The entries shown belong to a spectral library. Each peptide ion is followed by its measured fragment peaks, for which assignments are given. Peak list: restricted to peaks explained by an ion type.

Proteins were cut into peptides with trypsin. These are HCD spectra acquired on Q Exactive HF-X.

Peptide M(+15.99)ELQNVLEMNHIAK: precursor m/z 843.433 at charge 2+
(110.07,36) <Imm-H>
(129.10,33) <y1-H2O+>
(130.09,8) <y1-NH3+>
(147.11,21) <y1+>
(201.12,8) <y2-NH3+>
(213.09,11) <b2-CH4SO+>
(218.15,24) <y2+>
(249.09,27) <a2+>
(259.08,15) <b2-H2O+>
(277.09,86) <b2+>
(326.17,20) <b3-CH4SO+>
(331.24,16) <y3+>
(362.17,8) <a3+>
(390.17,82) <b3+>
(468.29,18) <y4+>
(518.23,19) <b4+>
(582.33,18) <y5+>
(615.26,12) <b5-NH3+>
(632.28,12) <b5+>
(705.38,17) <y12++>
(713.39,27) <y6+>
(714.32,10) <b6-NH3+>
(731.35,32) <b6+>
(825.40,17) <y7-NH3+>
(834.40,21) <precursor-H2O++>
(955.52,100) <y8+>
(1054.59,29) <y9+>
(1151.57,10) <y10-NH3+>
(1168.63,44) <y10+>
(1279.64,20) <y11-NH3+>
(1296.70,33) <y11+>
(1337.60,10) <b11-H2O+>
(1409.75,11) <y12+>
Chance of being right: 0.99

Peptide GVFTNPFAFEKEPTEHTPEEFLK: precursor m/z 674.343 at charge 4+
(110.07,9) <Imm-H>
(120.08,91) <Imm-F>
(129.10,100) <a2+>
(130.09,11) <y1-NH3+>
(147.11,26) <y1+>
(157.10,20) <b2+>
(260.20,13) <y2+>
(304.17,5) <b3+>
(316.17,7) <int PFA>
(345.16,7) <int FTN-H2O>
(359.18,4) <int NPF>
(363.17,4) <int FTN>
(407.27,4) <y3+>
(664.34,7) <y11++>
(665.36,13) <y5+>
(693.69,4) <y17+++>
(726.04,20) <y18+++>
(726.37,30) <y18+++ isotope>
(762.41,17) <y6+>
(764.05,8) <y19+++>
(797.73,4) <y20+++>
(863.46,9) <y7+>
(930.96,8) <y15++>
(966.48,12) <y16++>
(1000.52,5) <y8+>
(1040.03,3) <y17++>
(1040.52,6) <y17++ isotope>
(1079.54,4) <y18-H2O++>
(1088.55,14) <y18++>
Chance of being right: 0.99

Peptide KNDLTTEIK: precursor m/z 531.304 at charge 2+
(101.11,7) <a1+>
(102.06,11) <Imm-E>
(129.10,100) <y1-H2O+>
(130.09,26) <y1-NH3+>
(147.12,47) <y1+>
(226.12,6) <b2-NH3+>
(260.20,29) <y2+>
(341.15,4) <b3-NH3+>
(358.17,5) <b3+>
(522.29,6) <precursor-H2O++>
(522.79,26) <precursor-NH3++>
(591.34,11) <y5+>
(704.44,4) <y6+>
(784.39,4) <b7-H2O+>
(802.40,16) <b7+>
(819.46,14) <y7+>
(915.49,6) <b8+>
(933.50,33) <y8+>
Chance of being right: 0.99

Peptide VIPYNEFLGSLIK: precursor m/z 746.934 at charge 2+
(102.06,2) <Imm-E>
(120.08,7) <Imm-F>
(129.10,14) <y1-H2O+>
(130.09,6) <y1-NH3+>
(136.08,11) <Imm-Y>
(147.11,21) <y1+>
(183.12,3) <int SL-H2O>
(183.15,2) <int IP-CO>
(185.17,73) <a2+>
(201.13,3) <int SL>
(211.15,3) <int IP>
(213.16,24) <b2+>
(226.09,3) <int NE-H2O>
(233.13,62) <int PY-CO>
(240.14,3) <int LGS-H2O>
(244.10,10) <int NE>
(258.15,4) <int LGS>
(260.20,9) <y2+>
(261.13,32) <int PY>
(278.12,5) <int YN>
(373.29,3) <y3+>
(375.17,17) <int PYN>
(389.15,7) <int YNE-H2O>
(407.16,7) <int YNE>
(460.32,4) <y4+>
(504.21,14) <int PYNE>
(517.34,21) <y5+>
(630.43,16) <y6+>
(631.85,3) <y11-H2O++>
(632.34,13) <y11-NH3++>
(640.86,100) <y11++>
(764.37,5) <int PYNEFL>
(777.50,20) <y7+>
(906.55,13) <y8+>
(1020.59,54) <y9+>
(1183.65,23) <y10+>
(1280.70,47) <y11+>
Chance of being right: 0.99